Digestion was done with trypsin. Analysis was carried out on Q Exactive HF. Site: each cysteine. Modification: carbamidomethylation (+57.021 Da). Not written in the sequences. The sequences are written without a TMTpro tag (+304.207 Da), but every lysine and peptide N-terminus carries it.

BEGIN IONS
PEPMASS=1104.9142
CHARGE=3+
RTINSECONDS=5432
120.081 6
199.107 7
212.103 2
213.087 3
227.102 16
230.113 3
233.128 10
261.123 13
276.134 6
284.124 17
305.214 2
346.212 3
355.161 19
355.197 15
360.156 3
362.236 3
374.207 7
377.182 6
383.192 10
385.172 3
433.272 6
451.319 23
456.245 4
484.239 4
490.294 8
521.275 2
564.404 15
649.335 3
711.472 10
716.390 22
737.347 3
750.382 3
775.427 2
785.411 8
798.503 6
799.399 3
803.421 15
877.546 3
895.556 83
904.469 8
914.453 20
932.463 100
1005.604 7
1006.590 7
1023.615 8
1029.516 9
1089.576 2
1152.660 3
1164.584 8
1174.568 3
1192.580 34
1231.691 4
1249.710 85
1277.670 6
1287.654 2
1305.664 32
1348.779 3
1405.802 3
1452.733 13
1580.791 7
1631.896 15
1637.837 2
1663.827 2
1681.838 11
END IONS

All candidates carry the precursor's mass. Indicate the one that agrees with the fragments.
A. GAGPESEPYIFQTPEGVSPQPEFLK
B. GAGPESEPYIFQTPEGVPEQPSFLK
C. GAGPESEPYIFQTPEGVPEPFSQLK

B, sequence GAGPESEPYIFQTPEGVPEQPSFLK.

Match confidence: 99%
Fragment matches: [(932.46, "b7"), (1249.71, "y8"), (895.56, "y5"), (1192.58, "b9"), (1305.66, "b10"), (451.32, "y1"), (716.39, "b5"), (914.45, "b7-H2O"), (355.16, "int(PEQ)"), (284.12, "int(GPE)"), (227.10, "int(PE)"), (564.40, "y2"), (803.42, "b6"), (1631.90, "y12"), (261.12, "int(PY)"), (1452.73, "b11"), (1681.84, "b13"), (711.47, "y3"), (383.19, "int(PEGV)"), (233.13, "int(PY-CO)"), (1029.52, "b8"), (904.47, "a7"), (1164.58, "a9"), (785.41, "b6-H2O"), (490.29, "b3"), (1023.62, "y6"), (374.21, "int(PYI)"), (1580.79, "b12"), (1006.59, "y6-NH3"), (1005.60, "y6-H2O"), (199.11, "int(TP)"), (120.08, "imm(F)"), (798.50, "y4"), (1277.67, "a10"), (433.27, "b2"), (276.13, "int(FQ)"), (377.18, "int(FQT)"), (1231.69, "y8-H2O"), (649.34, "int(PYIFQ)"), (750.38, "int(PYIFQT)"), (385.17, "int(TPEG)"), (877.55, "y5-H2O"), (362.24, "b1"), (1174.57, "b9-H2O"), (230.11, "int(QT)"), (1348.78, "y9"), (1152.66, "y7"), (1405.80, "y10"), (521.28, "int(PYIF)"), (212.10, "int(QT-H2O)"), (1287.65, "b10-H2O"), (1663.83, "b13-H2O"), (775.43, "a6"), (305.21, "tag ion")]